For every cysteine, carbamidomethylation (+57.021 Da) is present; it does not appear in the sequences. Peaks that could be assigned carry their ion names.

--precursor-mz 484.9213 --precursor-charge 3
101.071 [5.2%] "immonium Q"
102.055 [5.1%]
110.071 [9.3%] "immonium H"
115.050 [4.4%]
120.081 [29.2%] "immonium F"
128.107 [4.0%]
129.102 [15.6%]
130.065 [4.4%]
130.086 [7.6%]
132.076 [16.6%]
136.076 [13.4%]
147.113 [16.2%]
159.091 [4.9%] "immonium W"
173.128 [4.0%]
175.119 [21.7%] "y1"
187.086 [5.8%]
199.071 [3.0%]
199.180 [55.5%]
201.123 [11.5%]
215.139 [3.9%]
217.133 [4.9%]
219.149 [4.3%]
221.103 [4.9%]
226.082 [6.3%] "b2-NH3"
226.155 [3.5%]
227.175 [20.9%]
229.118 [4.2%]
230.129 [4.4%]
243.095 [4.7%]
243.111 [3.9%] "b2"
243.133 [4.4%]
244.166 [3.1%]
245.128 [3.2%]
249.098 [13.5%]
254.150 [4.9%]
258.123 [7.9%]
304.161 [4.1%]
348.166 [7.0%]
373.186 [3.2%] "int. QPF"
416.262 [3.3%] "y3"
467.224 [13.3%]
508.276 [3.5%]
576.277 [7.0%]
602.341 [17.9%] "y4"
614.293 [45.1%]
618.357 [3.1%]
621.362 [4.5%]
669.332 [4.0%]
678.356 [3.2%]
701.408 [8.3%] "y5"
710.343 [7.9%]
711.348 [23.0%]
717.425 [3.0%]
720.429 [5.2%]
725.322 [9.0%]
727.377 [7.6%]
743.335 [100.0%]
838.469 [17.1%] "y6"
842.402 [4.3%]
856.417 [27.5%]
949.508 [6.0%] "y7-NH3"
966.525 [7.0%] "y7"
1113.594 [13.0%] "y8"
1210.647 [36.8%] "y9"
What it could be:
1. NQPFQHVWLQR, 99%
Modified residues: none | Molecular formula: C67H97N21O16 | Calculated monoisotopic mass: 1451.7422 Da | Explained intensity: 26% | Bond coverage: 8 of 10 | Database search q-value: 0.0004 | Measured neutral mass: 1451.742 Da

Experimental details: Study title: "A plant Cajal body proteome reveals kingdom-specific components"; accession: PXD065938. Sample organism: Nicotiana benthamiana. The sample: material: leaf nuclear fractions and isolated Cajal bodies; extract: fluorescence-activated sorted nuclei and particles, crosslink reversed; method: label-free, Orbitrap Exploris 480, top20 HCD; pooled peak list. The proteins had been digested by trypsin. Note that fragments of known charge are reported as if singly charged.